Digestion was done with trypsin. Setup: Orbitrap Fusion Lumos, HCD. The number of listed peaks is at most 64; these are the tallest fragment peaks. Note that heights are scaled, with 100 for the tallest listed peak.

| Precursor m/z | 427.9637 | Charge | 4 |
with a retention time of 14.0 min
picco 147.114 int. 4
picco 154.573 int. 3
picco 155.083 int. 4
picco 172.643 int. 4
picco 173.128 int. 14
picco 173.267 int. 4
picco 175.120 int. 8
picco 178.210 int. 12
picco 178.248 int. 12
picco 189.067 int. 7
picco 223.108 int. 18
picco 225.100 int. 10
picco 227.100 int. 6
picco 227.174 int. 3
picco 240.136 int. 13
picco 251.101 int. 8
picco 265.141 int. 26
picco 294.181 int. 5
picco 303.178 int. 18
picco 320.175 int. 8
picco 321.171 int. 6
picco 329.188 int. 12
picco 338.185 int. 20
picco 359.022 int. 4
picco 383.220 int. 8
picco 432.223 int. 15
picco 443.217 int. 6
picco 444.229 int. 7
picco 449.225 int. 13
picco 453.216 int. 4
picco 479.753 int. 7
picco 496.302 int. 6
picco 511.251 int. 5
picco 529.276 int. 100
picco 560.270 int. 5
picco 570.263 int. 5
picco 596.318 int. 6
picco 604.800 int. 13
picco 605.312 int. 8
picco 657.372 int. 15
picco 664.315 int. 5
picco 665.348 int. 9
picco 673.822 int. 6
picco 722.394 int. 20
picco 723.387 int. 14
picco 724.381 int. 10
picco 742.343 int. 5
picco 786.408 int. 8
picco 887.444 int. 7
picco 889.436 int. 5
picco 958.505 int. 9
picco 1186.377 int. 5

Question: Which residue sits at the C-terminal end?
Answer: Arginine [R].

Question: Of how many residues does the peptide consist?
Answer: 15 amino acid residues.

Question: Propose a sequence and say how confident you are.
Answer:
1. YSLHSYATEKPEGAR | near certain, 99%

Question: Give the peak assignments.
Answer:
- y1, 175.120
- a2, 223.108
- internal HS, 225.100
- b2, 251.101
- y5^2+, 265.141
- y3, 303.178
- y9^3+, 320.175
- y6^2+, 329.188
- internal SLH, 338.185
- y4, 432.223
- y8^2+, 444.229
- y12^3+, 449.225
- b8-H2O^2+, 453.216
- y9^2+, 479.753
- y5, 529.276
- b5-H2O, 570.263
- y11^2+, 604.800
- y6, 657.372
- y12-H2O^2+, 664.315
- y7, 786.408
- y8, 887.444
- y9, 958.505

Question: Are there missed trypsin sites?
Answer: No site was missed.

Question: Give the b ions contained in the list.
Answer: b2.